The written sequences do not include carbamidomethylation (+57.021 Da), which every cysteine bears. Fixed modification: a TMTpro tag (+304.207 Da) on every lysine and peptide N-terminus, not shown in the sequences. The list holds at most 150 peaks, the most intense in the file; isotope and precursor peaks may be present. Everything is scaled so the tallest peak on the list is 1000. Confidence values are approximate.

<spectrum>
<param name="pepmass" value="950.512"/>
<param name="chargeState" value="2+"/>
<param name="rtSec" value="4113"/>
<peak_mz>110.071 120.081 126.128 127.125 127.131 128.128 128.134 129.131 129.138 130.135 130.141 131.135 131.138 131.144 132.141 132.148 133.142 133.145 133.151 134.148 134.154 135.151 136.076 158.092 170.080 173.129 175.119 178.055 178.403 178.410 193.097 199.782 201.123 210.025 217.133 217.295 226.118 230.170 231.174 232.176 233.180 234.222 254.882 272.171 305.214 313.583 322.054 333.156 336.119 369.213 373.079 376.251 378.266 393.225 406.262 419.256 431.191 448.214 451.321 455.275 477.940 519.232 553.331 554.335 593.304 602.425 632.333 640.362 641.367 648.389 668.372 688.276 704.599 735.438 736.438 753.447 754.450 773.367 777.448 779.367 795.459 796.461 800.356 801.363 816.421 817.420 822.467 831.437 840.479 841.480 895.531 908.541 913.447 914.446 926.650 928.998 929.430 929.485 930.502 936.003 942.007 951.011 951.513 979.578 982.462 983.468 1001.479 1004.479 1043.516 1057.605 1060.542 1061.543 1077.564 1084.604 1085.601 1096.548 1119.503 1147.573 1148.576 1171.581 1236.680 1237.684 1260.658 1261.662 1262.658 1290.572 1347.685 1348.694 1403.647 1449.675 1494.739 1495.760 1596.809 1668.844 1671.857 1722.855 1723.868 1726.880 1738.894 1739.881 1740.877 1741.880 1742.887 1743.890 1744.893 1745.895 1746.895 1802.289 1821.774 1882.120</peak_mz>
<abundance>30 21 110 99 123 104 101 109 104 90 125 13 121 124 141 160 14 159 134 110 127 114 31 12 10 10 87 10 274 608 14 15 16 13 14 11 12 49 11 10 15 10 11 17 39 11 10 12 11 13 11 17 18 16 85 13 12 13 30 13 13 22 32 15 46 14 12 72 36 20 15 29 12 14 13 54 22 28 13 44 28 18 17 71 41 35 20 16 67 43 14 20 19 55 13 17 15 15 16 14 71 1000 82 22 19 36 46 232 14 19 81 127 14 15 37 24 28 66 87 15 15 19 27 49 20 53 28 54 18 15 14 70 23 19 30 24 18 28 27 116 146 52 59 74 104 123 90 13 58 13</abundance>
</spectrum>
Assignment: TFSLSPFPSLASGER
Conf.: 0.99
Modified residues: only the fixed ones
Calculated monoisotopic mass: 1899.0063 Da
Bonds covered: 9 of 14
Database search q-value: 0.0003
Source protein: Homeobox protein cut-like 2 (CUX2, O14529)
Species: Homo sapiens
Measured neutral mass: 1899.009 Da
Interpreted peaks: 120.08 -> imm(F), 126.13 -> reporter, 127.13 -> reporter, 127.13 -> reporter, 128.13 -> reporter, 128.13 -> reporter, 129.13 -> reporter, 129.14 -> reporter, 130.14 -> reporter, 130.14 -> reporter, 131.14 -> reporter, 131.14 -> reporter, 131.14 -> reporter, 132.14 -> reporter, 132.15 -> reporter, 133.14 -> reporter, 133.15 -> reporter, 133.15 -> reporter, 134.15 -> reporter, 134.15 -> reporter, 135.15 -> reporter, 158.09 -> y1-NH3, 175.12 -> y1, 305.21 -> cleaved tag, 378.27 -> a1, 406.26 -> b1, 431.19 -> y4-NH3, 448.21 -> y4, 553.33 -> b2, 554.34 -> b2 13C, 632.33 -> y6, 640.36 -> b3, 641.37 -> b3 13C, 735.44 -> b4-H2O, 736.44 -> b4-H2O 13C, 753.45 -> b4, 754.45 -> b4 13C, 816.42 -> y8, 817.42 -> y8 13C, 822.47 -> b5-H2O, 840.48 -> b5, 841.48 -> b5 13C, 1043.52 -> y10-NH3, 1060.54 -> y10, 1084.60 -> b7, 1147.57 -> y11, 1148.58 -> y11 13C, 1260.66 -> y12, 1347.69 -> y13

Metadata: This sample is of Homo sapiens origin. Protease: trypsin. The spectra come from Orbitrap Fusion Lumos, and fragmentation was by HCD.